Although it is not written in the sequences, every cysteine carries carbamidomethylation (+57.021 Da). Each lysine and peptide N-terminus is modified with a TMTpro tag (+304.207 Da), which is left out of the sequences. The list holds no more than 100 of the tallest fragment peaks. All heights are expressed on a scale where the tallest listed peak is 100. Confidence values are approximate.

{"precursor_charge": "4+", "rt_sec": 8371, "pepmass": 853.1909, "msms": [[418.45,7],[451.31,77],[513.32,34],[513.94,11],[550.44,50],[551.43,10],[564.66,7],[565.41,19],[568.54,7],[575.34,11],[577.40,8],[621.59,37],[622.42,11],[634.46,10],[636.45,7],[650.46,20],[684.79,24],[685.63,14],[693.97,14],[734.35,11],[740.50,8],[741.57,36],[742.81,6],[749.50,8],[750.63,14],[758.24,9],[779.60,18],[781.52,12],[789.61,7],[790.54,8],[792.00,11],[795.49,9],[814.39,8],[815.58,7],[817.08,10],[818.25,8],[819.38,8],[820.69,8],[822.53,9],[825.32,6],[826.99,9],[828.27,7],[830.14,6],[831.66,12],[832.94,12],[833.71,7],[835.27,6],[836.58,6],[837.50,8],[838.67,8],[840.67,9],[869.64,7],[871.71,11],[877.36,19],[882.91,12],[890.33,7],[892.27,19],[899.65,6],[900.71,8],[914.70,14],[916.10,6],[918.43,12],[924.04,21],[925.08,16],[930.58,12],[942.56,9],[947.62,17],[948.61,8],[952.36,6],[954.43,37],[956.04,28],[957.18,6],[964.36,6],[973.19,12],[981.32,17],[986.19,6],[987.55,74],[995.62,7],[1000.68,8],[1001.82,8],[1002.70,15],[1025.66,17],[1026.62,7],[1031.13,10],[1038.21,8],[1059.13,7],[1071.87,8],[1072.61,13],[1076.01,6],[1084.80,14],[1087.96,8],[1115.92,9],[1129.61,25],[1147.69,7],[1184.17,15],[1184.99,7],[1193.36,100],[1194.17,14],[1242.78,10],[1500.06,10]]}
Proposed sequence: IAFNSYELGSLQAEDEANQPFCAVK (99%)
Molecular formula: C139[13C]14H235N33[15N]4O48S | Monoisotopic mass: 3408.7157 Da | Bonds covered: 16 of 24 | Protein match: Protein kinase C delta type (PRKCD, Q05655) | Taxon: Homo sapiens | Residues the ladder does not order: A2-F3, N4-S5, G9-L11, A13-E14, D15-A17, P20-F21
Annotation: 1193.36 b19++; 451.31 y1+; 550.44 y2+; 621.59 y3+; 513.32 y6++; 956.04 y14++; 1129.61 b7+; 892.27 y13++; 1025.66 y6+; 1184.17 b19-H2O++; 914.70 b14++; 750.63 b4+ or b11++; 1084.80 y17++; 781.52 y4+; 792.00 y11++; 622.42 y3+ M+1; 634.46 y8++; 1242.78 b8+; 551.43 y2+ M+1; 577.40 y7++; 1000.68 b6+; 837.50 b5+; 814.39 b12++; 1026.62 y6+ M+1; 636.45 b3+; 418.45 b1+

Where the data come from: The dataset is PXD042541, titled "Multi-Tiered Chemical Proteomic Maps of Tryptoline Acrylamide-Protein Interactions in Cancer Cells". Species: Homo sapiens. Sample conditions: strain: Ramos; material: cells. Digestion: trypsin. Fragmentation was done with CID. Low-resolution MS/MS; allow 0.5 m/z on fragment masses.